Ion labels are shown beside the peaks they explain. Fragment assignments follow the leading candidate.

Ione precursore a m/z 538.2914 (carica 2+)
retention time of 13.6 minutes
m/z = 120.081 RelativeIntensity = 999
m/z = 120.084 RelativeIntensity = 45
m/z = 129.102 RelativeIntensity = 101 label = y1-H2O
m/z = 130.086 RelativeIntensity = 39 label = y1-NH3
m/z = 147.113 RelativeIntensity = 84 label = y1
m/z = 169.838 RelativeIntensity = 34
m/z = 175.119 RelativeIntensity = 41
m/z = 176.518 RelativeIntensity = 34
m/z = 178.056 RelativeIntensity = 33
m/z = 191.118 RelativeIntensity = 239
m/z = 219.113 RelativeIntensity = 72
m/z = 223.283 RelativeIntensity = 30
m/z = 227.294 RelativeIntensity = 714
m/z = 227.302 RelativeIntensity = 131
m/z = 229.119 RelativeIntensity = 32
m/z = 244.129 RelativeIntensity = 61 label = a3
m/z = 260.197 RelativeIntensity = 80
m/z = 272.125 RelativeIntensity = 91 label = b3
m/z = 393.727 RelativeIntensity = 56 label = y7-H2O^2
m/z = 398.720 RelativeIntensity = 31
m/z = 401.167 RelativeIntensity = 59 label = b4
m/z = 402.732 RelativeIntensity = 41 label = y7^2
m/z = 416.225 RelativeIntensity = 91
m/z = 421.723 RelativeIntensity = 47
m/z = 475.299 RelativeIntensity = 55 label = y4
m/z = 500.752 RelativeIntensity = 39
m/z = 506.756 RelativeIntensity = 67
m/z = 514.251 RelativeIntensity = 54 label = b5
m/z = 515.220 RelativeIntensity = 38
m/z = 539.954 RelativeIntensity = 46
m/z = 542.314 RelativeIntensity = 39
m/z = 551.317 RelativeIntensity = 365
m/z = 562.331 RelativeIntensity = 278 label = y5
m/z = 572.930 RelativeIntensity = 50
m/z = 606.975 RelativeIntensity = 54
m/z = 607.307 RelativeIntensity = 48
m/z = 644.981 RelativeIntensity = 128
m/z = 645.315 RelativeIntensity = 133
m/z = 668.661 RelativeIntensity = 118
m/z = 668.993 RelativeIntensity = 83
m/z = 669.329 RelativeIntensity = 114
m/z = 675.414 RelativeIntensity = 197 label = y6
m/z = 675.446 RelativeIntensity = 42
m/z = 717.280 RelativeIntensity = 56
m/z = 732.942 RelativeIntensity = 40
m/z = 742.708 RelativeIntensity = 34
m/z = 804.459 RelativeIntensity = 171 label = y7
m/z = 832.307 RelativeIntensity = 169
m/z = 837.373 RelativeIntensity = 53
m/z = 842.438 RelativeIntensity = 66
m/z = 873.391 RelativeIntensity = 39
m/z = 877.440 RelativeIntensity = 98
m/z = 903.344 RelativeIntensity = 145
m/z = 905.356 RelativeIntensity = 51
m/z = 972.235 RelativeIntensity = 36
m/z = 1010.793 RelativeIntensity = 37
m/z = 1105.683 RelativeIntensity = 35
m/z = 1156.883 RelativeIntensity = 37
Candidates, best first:
1) N(+0.98)GVELSATRK - 98%
Explained intensity: 21%
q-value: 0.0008
Protein match: Neuroplastin (NPTN, Q9Y639)
Protein positions: 187-196
Species: Homo sapiens
Precursor neutral mass: 1074.568 Da
Order not fixed by the main ion series: N1-V3, A7-R9

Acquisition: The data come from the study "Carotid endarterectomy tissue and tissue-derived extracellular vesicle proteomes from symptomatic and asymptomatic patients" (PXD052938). The sample was obtained from Homo sapiens. Digestion enzyme: trypsin. MS/MS on Orbitrap Exploris 480, fragmentation by HCD.